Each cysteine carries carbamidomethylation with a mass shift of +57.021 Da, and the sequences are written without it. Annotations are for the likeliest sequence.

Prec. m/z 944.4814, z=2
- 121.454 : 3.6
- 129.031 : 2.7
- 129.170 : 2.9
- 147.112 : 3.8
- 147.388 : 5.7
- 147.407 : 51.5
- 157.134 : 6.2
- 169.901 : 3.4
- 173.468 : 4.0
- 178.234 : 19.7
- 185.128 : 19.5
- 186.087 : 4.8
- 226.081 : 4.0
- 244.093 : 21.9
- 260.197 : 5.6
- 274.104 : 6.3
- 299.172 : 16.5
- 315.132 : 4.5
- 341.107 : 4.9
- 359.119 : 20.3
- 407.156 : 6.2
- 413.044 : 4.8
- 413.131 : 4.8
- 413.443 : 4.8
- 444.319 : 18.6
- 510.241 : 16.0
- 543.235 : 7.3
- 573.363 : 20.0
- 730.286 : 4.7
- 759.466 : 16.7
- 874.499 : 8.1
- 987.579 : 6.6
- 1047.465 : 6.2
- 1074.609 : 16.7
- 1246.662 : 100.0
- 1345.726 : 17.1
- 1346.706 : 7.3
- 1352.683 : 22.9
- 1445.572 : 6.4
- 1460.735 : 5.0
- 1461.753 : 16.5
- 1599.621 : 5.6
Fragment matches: 147.112 y1 +K, 260.197 y2 +L, 444.319 y4 +AL, 573.363 y5 +E, 759.466 y7 +SV, 874.499 y8 +D, 987.579 y9 +L, 1074.609 y10 +S, 1246.662 y12 +GD, 1345.726 y13 +V, 1460.735 y14 +D, 185.128 b2 +LA, 299.172 b3 +N, 543.235 b5 +ED, 157.134 a2, 186.087 AN internal, 226.081 NE-H2O internal, 244.093 NE internal, 315.132 ANE internal, 359.119 NED internal
Candidate peptides:
1. LANEDVGDSLDSVEALLK (99%)
PTMs: none
Error: +0.5 ppm
Matched intensity: 61%
Backbone bonds with an ion: 13 of 17
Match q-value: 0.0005
Precursor neutral mass: 1886.948 Da
Order not fixed by the main ion series: L1-A2, G7-D8, S12-V13, A15-L16

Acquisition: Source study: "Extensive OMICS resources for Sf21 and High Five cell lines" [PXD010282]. The study's record names Spodoptera frugiperda and Trichoplusia ni. For digestion, trypsin was used. Multiply charged fragments may be listed at their singly charged m/z, since the data were charge-deconvoluted.